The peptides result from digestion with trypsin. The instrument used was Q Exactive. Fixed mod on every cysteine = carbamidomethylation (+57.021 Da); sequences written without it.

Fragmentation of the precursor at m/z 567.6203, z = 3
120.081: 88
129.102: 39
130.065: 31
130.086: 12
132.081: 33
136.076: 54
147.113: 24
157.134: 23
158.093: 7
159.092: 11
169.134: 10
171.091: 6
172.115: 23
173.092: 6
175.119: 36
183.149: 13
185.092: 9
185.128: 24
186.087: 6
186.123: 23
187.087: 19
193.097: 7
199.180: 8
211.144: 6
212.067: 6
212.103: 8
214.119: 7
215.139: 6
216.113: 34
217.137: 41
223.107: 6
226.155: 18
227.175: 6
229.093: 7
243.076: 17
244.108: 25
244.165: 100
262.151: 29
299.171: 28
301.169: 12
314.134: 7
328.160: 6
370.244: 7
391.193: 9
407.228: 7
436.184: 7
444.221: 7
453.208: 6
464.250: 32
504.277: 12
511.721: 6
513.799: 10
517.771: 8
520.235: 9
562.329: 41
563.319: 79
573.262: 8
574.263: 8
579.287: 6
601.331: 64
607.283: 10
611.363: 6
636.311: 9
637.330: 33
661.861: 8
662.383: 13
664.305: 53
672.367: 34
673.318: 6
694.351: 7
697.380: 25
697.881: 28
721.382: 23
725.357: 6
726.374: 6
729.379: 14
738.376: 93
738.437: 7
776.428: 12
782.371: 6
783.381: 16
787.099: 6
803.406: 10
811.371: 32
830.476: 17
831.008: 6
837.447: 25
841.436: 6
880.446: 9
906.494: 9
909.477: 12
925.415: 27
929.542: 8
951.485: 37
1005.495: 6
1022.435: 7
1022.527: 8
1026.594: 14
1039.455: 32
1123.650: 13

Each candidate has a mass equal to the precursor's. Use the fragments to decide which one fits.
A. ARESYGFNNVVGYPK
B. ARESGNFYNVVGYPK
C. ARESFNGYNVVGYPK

Selected: A, ARESYGFNNVVGYPK. b and y ions with a match: 14 for A, 11 for B and 11 for C.

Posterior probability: 99%
Assigned peaks: 147.113: y1 +K, 244.165: y2 +P, 407.228: y3 +Y, 464.250: y4 +G, 563.319: y5 +V, 662.383: y6 +V, 776.428: y7 +N, 444.221: b4, 607.283: b5 +Y, 664.305: b6 +G, 811.371: b7 +F, 925.415: b8 +N, 1039.455: b9 +N, 520.235: b9²⁺, 129.102: y1-H2O, 130.086: y1-NH3, 226.155: y2-H2O, 1022.435: b9-NH3, 511.721: b9-NH3²⁺, 579.287: a5, 636.311: a6, 783.381: a7, 328.160: internal NNV, 120.081: imm(F), 136.076: imm(Y)
Probably mixed in: LANVTAIYDR (2+, m/z 568.31): 175.119: y1, 185.128: b2, 299.171: b3, 453.208: y3, 637.330: y5, 738.376: y6, 837.447: y7, 951.485: y8, 1022.527: y9